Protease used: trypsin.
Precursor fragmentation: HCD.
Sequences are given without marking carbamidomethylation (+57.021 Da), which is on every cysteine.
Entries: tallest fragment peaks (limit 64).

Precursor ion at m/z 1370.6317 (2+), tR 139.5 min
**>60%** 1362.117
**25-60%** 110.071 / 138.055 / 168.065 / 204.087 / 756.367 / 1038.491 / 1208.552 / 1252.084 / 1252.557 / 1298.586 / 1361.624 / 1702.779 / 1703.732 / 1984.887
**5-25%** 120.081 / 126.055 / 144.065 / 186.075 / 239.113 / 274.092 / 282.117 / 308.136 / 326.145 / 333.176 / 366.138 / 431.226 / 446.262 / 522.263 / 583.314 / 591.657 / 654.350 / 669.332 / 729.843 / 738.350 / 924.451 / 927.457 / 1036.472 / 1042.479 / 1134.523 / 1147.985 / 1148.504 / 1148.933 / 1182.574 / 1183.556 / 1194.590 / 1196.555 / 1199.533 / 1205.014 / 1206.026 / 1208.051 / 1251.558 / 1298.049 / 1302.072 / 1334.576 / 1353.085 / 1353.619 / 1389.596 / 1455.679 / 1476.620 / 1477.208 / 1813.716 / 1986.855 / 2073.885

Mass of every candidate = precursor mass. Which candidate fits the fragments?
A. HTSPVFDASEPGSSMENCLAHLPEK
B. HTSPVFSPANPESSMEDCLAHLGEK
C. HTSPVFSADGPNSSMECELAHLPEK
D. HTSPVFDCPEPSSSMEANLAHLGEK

B (HTSPVFSPANPESSMEDCLAHLGEK).

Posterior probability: 0.99
Fragment ions:
1362.117,p-17^2
1361.624,p-18^2
110.071,imm H
756.367,b7
1038.491,b10
1984.887,y18
1208.552,y22^2 isotope
583.314,y5
522.263,b5
669.332,b6
927.457,y8
738.350,b7-18
239.113,b2
1251.558,y23^2
446.262,y4
326.145,b3
1208.051,y22^2
1476.620,y13
1147.985,b21^2
924.451,b9
1389.596,y12
1302.072,y24^2
1042.479,y9
333.176,y3
1199.533,y22-17^2
1334.576,b13-17
308.136,b3-18
431.226,internal SPVF
1036.472,y19^2
654.350,y6
120.081,imm F